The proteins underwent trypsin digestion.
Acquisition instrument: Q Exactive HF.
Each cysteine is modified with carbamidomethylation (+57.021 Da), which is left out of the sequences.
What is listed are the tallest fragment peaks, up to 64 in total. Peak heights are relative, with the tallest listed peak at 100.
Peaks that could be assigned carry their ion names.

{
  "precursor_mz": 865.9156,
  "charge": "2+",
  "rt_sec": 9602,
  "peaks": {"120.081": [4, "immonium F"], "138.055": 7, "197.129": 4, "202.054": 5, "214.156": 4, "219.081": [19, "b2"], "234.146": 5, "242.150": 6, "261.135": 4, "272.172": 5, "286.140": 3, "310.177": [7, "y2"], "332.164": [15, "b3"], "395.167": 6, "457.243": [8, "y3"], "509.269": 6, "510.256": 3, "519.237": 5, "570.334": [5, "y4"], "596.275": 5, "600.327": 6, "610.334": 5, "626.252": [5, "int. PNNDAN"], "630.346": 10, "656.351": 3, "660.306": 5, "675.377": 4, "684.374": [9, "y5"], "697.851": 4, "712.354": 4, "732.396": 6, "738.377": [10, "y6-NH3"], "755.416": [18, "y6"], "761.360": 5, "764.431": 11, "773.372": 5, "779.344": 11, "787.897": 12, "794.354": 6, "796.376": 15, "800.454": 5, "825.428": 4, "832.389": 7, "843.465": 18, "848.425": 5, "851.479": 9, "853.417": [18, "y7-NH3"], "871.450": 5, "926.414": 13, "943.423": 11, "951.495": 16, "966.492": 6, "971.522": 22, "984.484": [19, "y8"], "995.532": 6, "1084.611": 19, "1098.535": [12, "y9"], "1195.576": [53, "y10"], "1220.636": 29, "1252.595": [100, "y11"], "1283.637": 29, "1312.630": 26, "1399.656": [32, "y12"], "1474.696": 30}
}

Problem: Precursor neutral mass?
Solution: That works out to 1729.817 Da: (m/z − 1.00728) × 2.

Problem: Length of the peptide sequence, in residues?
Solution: The peptide has 15 residues.

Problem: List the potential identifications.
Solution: AM(+15.99)LFGPNNDANLFYK
Chance of being right: 0.99

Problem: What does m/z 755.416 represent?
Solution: What appears at m/z 755.416 is y6, namely the last 6 residues (ANLFYK), charge 1+.